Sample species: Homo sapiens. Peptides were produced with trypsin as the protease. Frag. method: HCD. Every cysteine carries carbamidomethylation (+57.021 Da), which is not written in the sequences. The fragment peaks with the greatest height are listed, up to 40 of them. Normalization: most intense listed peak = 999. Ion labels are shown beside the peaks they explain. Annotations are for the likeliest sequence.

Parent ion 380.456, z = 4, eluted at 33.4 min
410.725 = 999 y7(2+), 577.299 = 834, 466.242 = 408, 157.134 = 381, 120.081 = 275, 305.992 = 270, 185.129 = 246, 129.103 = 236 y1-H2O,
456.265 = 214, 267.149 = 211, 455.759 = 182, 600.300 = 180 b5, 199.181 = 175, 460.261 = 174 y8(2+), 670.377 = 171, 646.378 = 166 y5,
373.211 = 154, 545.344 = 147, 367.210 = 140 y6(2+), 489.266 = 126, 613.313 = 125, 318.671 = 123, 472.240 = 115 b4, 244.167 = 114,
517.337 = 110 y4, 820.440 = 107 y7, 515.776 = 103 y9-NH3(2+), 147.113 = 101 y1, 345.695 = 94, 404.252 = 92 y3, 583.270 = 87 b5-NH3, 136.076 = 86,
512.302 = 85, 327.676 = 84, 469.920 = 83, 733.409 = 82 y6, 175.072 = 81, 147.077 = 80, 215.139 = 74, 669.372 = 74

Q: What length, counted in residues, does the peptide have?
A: 13 residues.

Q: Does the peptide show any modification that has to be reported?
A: Negative.

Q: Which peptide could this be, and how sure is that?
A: DKLDQVSSEIKEK (prob. 99%)